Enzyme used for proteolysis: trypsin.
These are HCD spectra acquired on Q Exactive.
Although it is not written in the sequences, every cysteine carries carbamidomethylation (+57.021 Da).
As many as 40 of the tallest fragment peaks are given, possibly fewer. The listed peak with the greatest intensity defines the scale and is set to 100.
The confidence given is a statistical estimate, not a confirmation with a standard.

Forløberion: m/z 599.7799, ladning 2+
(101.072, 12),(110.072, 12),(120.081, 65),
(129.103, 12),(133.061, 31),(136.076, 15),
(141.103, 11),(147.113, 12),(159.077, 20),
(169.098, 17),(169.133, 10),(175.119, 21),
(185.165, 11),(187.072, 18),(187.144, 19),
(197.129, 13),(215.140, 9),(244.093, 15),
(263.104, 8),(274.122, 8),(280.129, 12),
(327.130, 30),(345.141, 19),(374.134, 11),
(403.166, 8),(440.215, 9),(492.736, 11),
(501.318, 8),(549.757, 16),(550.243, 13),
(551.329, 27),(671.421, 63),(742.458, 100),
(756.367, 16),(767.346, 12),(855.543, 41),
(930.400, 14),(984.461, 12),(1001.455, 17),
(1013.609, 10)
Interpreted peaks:
- 133.06: y_1+ +N
- 280.13: y_2+ +F
- 274.12: b_3+ +MAA
- 403.17: b_4+ +E
- 263.10: y_2-NH3+
- 101.07: immonium Q
- 120.08: immonium F
Possible identities:
  MAAEFIQQFN (confidence 0.90)
Modifications: none
Precursor error: -3.0 ppm
Cleavages seen: 4 of 9
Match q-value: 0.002
Order not shown by the fragments: M1-A3, F5-Q8